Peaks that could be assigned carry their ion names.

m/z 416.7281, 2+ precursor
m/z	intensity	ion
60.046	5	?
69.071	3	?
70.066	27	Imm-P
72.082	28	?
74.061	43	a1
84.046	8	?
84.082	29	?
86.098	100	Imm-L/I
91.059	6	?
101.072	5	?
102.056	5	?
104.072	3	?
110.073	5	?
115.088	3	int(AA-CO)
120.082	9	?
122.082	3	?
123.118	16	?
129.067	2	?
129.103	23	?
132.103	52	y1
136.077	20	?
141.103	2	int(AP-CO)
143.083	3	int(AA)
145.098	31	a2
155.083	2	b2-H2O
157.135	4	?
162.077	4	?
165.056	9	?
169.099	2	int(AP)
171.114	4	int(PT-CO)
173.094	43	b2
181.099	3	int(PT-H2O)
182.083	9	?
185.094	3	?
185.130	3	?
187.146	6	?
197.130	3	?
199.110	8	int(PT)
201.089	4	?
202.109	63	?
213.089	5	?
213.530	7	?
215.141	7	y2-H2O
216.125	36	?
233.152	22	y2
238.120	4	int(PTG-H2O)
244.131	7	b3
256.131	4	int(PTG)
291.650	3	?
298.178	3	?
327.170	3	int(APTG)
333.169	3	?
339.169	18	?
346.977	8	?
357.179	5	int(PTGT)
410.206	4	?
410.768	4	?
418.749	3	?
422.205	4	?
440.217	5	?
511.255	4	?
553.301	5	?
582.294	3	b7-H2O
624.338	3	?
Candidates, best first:
1. TAAPTGTTI	confident, 98%
Modified residues: none | Precursor error: +9.4 ppm | Explained intensity: 49% | Protein match: Nuclear pore complex protein Nup98-Nup96 (NUP98, P52948) | Protein's organism: Homo sapiens

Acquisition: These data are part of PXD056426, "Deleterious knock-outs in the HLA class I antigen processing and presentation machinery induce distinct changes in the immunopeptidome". In terms of species, the sample is from Homo sapiens. Sample details: strain: HAP1; material: cultured cells; extract: HLA class I immunopeptides (W6/32 immunoprecipitation). Which protease was used? None; the peptides were measured undigested. Tandem mass spectra were obtained on Q Exactive HF by means of HCD fragmentation.